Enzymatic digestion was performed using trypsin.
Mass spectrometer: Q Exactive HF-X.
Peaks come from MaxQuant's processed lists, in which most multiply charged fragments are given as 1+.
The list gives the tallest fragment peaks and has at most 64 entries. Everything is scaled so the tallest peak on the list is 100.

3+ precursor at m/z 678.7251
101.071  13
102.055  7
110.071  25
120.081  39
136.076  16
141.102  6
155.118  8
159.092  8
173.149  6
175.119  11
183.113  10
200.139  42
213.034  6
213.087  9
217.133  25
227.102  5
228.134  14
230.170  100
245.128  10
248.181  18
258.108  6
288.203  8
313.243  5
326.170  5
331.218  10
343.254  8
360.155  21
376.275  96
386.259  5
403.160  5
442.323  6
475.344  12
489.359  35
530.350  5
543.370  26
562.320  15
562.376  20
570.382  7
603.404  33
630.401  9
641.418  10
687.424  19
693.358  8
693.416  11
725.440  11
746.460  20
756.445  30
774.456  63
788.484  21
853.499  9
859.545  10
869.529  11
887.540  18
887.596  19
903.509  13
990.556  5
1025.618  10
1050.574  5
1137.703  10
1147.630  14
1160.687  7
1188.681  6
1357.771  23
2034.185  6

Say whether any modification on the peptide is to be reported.
Yes, the peptide bears a TMT 6/10/11-plex tag on the N-terminus and a TMT 6/10/11-plex tag on K15.

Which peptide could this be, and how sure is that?
(tmt)-TLVSGSLPFDGQNLK(tmt) (very strong, 99%)

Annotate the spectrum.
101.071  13 Imm-Q
102.055  7 none
110.071  25 none
120.081  39 Imm-F
136.076  16 none
141.102  6 none
155.118  8 none
159.092  8 none
173.149  6 none
175.119  11 none
183.113  10 none
200.139  42 internal NL-CO
213.034  6 none
213.087  9 none
217.133  25 internal PF-CO
227.102  5 none
228.134  14 internal NL
230.170  100 cleaved tag
245.128  10 internal PF
248.181  18 none
258.108  6 none
288.203  8 none
313.243  5 none
326.170  5 none
331.218  10 b(1)
343.254  8 none
360.155  21 internal PFD
376.275  96 y(1)
386.259  5 none
403.160  5 none
442.323  6 none
475.344  12 none
489.359  35 y(2)
530.350  5 none
543.370  26 b(3)
562.320  15 none
562.376  20 none
570.382  7 none
603.404  33 y(3)
630.401  9 b(4)
641.418  10 none
687.424  19 b(5)
693.358  8 none
693.416  11 none
725.440  11 none
746.460  20 a(6)
756.445  30 b(6)-H2O
774.456  63 b(6)
788.484  21 y(5)
853.499  9 none
859.545  10 a(7)
869.529  11 b(7)-H2O
887.540  18 b(7)
887.596  19 none
903.509  13 y(6)
990.556  5 none
1025.618  10 none
1050.574  5 y(7)
1137.703  10 none
1147.630  14 y(8)
1160.687  7 none
1188.681  6 none
1357.771  23 none
2034.185  6 none